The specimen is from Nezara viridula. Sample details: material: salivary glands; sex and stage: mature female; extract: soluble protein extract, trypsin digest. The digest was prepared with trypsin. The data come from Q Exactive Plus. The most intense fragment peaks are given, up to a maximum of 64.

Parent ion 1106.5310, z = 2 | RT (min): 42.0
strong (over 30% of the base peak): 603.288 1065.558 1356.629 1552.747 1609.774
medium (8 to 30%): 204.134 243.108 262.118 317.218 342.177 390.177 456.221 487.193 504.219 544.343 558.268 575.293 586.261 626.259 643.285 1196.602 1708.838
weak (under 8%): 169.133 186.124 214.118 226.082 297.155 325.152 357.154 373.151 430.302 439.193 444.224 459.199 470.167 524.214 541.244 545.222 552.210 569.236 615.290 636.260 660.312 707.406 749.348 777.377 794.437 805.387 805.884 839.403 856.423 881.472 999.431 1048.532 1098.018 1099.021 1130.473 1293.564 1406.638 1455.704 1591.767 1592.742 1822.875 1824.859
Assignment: FNQNVGPVC(cam)MPSSSYNLLGK 99%
Modifications: carbamidomethylation on C9 | Calculated mass: 2211.0453 Da | Source protein: Peptidase S1 domain-containing protein (NEZAVI_LOCUS10082, A0A9P0HFB8) | Protein positions: 135-154 | Protein's organism: Nezara viridula | Precursor neutral mass: 2211.047 Da | Order not fixed by the main ion series: F1-N2, P11-S12, G19-K20
What each peak is: y2 (204.134); y3 (317.218); y4 (430.302); y5 (544.343); y6 (707.406); y7 (794.437); y8 (881.472); y10 (1065.558); y11 (1196.602); y12 (1356.629); y13 (1455.704); y14 (1552.747); y15 (1609.774); y15^2 (805.387); y16 (1708.838); y17 (1822.875); b2 (262.118); b3 (390.177); b4 (504.219); b5 (603.288); b6 (660.312); b8 (856.423); y2-18 (186.124); y10-17 (1048.532); y15-18 (1591.767); y15-17 (1592.742); b3-17 (373.151); b4-17 (487.193); b5-17 (586.261); b6-17 (643.285); b8-17 (839.403); b9-17 (999.431); b10-17 (1130.473); a5 (575.293); p-17^2 (1098.018); internal-NV (214.118); internal-NQ (243.108); internal-QNV (342.177); internal-NQN (357.154); internal-NQNV (456.221); internal-PSSSYN (636.260); y15^2 isotope (805.884)